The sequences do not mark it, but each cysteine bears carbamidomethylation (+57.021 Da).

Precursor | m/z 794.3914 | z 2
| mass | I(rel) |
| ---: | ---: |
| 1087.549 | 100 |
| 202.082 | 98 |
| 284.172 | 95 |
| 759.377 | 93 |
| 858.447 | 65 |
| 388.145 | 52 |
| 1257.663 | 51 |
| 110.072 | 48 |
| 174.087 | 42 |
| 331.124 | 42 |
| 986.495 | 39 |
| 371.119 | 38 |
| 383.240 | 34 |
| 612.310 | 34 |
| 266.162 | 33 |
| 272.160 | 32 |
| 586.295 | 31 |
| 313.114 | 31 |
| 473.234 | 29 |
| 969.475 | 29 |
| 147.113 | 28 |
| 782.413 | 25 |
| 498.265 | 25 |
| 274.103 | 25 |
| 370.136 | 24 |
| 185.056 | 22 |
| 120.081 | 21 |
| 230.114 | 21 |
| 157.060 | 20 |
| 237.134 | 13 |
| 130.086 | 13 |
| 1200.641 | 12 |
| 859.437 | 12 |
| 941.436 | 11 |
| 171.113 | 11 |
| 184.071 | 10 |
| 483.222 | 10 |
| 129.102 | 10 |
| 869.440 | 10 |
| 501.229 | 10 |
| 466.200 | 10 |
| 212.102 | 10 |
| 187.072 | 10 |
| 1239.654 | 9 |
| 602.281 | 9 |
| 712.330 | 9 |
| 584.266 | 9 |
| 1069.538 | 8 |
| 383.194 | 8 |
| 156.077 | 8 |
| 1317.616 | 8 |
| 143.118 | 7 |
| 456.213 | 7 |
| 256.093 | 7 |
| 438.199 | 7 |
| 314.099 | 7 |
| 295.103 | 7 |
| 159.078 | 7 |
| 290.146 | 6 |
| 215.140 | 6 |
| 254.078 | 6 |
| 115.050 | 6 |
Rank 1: NSEGLTQVFNDVHK
Probability: 99%
Elemental formula: C68H106N20O24; Calculated mass: 1586.7689 Da; Explained intensity: 89%; Cleavages seen: 12 of 13; Protein: N-acetylneuraminate epimerase (nanM, Q8X554); Protein positions: 96-109; Residues the ladder does not order: N1-S2
Ion assignments:
- 1087.549: y9
- 202.082: b2
- 284.172: y2
- 759.377: y6
- 858.447: y7
- 388.145: b4
- 1257.663: y11
- 110.072: immonium H
- 174.087: a2
- 331.124: b3
- 986.495: y8
- 371.119: b4-NH3
- 383.240: y3
- 612.310: y5
- 266.162: y2-H2O
- 272.160: int. GLT
- 313.114: b3-H2O
- 473.234: a5
- 969.475: y8-NH3
- 147.113: y1
- 498.265: y4
- 274.103: int. SEG
- 370.136: b4-H2O
- 185.056: b2-NH3
- 120.081: immonium F
- 230.114: int. TQ
- 237.134: int. VH
- 130.086: y1-NH3
- 1200.641: y10
- 171.113: int. GL
- 184.071: b2-H2O
- 483.222: b5-H2O
- 129.102: y1-H2O
- 501.229: b5
- 466.200: int. NDVH
- 212.102: int. TQ-H2O
- 187.072: int. EG
- 1239.654: y11-H2O
- 602.281: b6
- 712.330: b7-H2O
- 584.266: b6-H2O
- 1069.538: y9-H2O
- 143.118: int. GL-CO
- 256.093: int. SEG-H2O
- 314.099: b3-NH3
- 159.078: int. EG-CO
- 215.140: int. LT

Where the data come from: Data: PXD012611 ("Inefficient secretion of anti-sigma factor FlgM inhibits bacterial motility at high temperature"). The material is from Escherichia coli. The sample: run type: fraction series; material: cells; pool: peptides of all growth temperatures (37°C and 42°C); extract: high pH reversed-phase peptide fraction. Protease: trypsin. The experiment used Q Exactive as its mass spectrometer.